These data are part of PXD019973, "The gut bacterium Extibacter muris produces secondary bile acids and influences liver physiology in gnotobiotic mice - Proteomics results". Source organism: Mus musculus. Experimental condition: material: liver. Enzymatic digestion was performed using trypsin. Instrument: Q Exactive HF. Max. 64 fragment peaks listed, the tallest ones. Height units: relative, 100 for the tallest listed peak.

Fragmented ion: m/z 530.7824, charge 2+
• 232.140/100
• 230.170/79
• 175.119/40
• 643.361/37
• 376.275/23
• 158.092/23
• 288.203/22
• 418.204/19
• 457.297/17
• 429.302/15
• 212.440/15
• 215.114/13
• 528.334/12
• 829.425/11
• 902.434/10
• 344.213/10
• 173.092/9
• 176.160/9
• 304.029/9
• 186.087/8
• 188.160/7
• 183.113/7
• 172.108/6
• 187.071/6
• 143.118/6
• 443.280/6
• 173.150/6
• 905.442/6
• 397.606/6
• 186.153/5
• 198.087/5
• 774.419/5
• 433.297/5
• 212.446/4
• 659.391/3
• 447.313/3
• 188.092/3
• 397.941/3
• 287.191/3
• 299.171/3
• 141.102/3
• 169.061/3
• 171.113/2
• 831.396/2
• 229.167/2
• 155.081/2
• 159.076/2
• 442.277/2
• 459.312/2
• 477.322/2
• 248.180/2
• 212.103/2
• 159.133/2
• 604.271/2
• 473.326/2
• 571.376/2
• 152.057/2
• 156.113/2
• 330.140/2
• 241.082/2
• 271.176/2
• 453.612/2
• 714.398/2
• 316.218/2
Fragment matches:
175.119 y1
232.140 y2
418.204 y4
604.271 y6
287.191 b1
344.213 b2
457.297 b3
528.334 b4
643.361 b5
714.398 b6
829.425 b7
158.092 y1-NH3
215.114 y2-NH3
330.140 y3-NH3
316.218 a2
429.302 a3
143.118 GI-CO internal
159.076 AD-CO internal
171.113 GI internal
187.071 AD internal
230.170 intact tag
First choice: (+229.16)-GGIADADGR (high)
Molecular formula: C40[13C]4H74N13[15N]O16; Monoisotopic mass: 1059.5512 Da; Precursor mass error: -0.9 ppm; Intensity explained: 64%; Bonds covered: 8 of 8; Source protein: Multiple PDZ domain protein (Mpdz, Q8VBX6); Residues: 1742-1750; Organism: Mus musculus; Neutral mass: 1059.550 Da; Residues whose order the peaks leave open: none